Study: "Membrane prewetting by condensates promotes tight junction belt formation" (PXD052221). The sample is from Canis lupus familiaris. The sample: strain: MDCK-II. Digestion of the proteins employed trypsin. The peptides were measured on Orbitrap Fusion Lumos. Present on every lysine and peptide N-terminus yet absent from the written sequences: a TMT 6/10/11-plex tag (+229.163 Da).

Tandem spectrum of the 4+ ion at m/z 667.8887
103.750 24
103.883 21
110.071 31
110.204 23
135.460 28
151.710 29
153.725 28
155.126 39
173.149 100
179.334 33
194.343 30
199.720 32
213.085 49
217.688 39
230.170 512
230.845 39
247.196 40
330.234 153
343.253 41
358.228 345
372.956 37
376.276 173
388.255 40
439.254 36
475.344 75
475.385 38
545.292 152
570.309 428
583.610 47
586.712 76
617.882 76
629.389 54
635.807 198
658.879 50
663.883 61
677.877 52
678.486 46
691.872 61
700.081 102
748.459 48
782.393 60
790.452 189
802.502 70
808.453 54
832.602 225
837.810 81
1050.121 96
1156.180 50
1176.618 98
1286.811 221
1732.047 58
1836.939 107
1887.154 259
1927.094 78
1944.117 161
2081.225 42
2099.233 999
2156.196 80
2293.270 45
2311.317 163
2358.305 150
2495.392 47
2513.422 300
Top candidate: QPDPDENKPIEDKVK, probability 99%
Molecular formula: C107[13C]16H202N24[15N]4O36
Theoretical neutral mass: 2667.5255 Da
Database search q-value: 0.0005
Neutral mass: 2667.526 Da
Residues the ladder does not order: P2-D3, P4-D5, N7-K8, P9-D12
Explained peaks: 213.085: int PD, 230.170: whole tag, 330.234: a1, 358.228: b1, 376.276: y1, 475.344: y2, 570.309: b3, 586.712: y9(3+), 691.872: b8(2+), 782.393: b5, 832.602: y3, 1050.121: y12(2+), 1286.811: y7, 1836.939: b12, 1887.154: y10, 2081.225: y12-H2O, 2099.233: y12, 2293.270: b14, 2311.317: y14